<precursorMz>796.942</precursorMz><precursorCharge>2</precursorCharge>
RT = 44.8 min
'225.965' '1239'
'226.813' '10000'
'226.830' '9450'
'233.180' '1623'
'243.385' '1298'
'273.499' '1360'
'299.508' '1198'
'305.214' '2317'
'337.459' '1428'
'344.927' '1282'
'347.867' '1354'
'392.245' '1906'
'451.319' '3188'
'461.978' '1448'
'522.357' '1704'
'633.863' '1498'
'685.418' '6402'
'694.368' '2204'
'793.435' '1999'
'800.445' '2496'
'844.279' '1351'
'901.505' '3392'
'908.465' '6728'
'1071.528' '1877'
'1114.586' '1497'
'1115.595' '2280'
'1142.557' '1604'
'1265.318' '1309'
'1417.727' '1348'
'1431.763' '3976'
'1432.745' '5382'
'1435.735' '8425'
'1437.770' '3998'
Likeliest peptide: (+304.21)-SGTGSVDYAK(+304.21)
Chance of being right: 99%
Modified residues: a TMTpro tag on the N-terminus and a TMTpro tag on K10
What each peak is: {"305.214": "cleaved tag", "392.245": "b1", "451.319": "y1", "522.357": "y2", "685.418": "y3", "694.368": "b5", "793.435": "b6", "800.445": "y4", "908.465": "b7", "1071.528": "b8", "1142.557": "b9"}

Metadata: The proteins were cleaved with trypsin. The mass spectrometer used for acquisition was Orbitrap Fusion Lumos.